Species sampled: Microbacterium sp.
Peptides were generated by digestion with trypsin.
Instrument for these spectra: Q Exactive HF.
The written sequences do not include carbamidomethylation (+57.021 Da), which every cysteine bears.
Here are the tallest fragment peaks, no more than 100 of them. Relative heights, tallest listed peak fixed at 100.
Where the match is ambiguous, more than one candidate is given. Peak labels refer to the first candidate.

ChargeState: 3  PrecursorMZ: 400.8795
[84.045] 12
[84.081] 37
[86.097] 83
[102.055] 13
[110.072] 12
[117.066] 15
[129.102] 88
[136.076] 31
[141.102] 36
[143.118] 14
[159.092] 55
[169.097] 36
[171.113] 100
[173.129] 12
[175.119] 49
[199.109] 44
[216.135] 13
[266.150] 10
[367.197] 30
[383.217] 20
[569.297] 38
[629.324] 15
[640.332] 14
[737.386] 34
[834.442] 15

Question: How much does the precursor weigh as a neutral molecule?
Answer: The value is 1199.617 Da, the product of (m/z − 1.00728) and 3.

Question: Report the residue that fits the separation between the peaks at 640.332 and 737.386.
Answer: The gap equals 97.054 and corresponds to proline (P), which has a residue mass of 97.053.

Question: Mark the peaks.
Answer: Imm-H at 110.072 | internal-PA-CO at 141.102 | Imm-W at 159.092 | internal-PA at 169.097 | a2 at 171.113 | y1 at 175.119 | b2 at 199.109 | internal-PAP at 266.150 | b4 at 367.197 | y3 at 383.217 | y4 at 569.297 | y5 at 640.332 | y6 at 737.386 | y7 at 834.442

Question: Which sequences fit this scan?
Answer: PTPAPPAWAHR [99%]